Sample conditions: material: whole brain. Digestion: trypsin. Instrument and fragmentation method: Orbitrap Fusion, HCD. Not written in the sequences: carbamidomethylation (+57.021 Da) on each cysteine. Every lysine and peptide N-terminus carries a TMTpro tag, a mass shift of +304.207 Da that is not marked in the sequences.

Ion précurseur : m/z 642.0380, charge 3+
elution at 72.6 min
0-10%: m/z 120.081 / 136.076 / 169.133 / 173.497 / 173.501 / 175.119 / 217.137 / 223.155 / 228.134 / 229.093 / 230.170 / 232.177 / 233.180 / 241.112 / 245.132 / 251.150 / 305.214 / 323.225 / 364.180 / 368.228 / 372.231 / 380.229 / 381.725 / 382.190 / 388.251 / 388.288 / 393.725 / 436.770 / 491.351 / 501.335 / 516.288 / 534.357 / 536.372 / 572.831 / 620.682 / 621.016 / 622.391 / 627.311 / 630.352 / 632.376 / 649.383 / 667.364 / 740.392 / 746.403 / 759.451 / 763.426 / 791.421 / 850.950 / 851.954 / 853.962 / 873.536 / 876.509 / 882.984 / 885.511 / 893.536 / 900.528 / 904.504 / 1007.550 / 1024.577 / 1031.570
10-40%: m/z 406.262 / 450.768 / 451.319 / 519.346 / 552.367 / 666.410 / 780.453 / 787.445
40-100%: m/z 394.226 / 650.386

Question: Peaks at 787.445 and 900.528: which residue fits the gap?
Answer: Gap 113.083: leucine or isoleucine (L/I), residue mass 113.084.

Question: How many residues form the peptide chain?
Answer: 11 amino acid residues.

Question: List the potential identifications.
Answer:
* TIMHLMINNTK (prob. 99%)

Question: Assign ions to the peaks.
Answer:
y1 451.319
y2 552.367
y3 666.410
y4 780.453
y5 893.536
y6 1024.577
b1 406.262
b2 519.346
b3 650.386
b4 787.445
b4(2+) 394.226
b5 900.528
b5(2+) 450.768
b6 1031.570
b6(2+) 516.288
b7(2+) 572.831
y2-18 534.357
y3-17 649.383
y4-17 763.426
y4-18(2+) 381.725
y5-17 876.509
y6-17 1007.550
b2-18 501.335
b3-18 632.376
a2 491.351
a3 622.391
a4 759.451
int IM-28 217.137
int HL-28 223.155
int IN 228.134
int NN 229.093
int IM 245.132
int HL 251.150
int IMH 382.190
whole tag 305.214